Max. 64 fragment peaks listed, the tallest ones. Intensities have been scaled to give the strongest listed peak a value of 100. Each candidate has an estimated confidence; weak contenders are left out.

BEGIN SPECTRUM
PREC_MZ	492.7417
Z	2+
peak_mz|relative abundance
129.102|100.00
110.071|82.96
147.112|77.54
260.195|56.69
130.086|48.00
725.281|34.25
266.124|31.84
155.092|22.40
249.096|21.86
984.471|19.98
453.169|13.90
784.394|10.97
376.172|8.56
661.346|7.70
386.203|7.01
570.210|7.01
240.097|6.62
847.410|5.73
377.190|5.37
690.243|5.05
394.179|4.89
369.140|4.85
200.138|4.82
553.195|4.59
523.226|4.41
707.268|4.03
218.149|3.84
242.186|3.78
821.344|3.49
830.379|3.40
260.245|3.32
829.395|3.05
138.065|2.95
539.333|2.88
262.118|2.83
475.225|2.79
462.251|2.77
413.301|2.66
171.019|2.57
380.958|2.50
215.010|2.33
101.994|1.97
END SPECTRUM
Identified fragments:
m/z 147.112: y1
m/z 260.195: y2
m/z 462.251: y4
m/z 847.410: y7
m/z 266.124: b2
m/z 394.179: b3
m/z 523.226: b4
m/z 262.118: b4++
m/z 725.281: b6
m/z 129.102: y1-H2O
m/z 130.086: y1-NH3
m/z 242.186: y2-H2O
m/z 829.395: y7-H2O
m/z 830.379: y7-NH3
m/z 249.096: b2-NH3
m/z 376.172: b3-H2O
m/z 707.268: b6-H2O
m/z 821.344: b7-NH3
m/z 984.471: prec
m/z 110.071: Imm-H
Best hit: HQQESDIK - 99%
Mods: none; Formula: C40H65N13O16; Monoisotopic mass: 983.4672 Da; Matched intensity: 80%; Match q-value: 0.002; Precursor neutral mass: 983.469 Da; Stretches of unproven order: S5-D6

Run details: enzyme=trypsin. Which instrument? Q Exactive. Peaks come from MaxQuant's processed lists, in which most multiply charged fragments are given as 1+.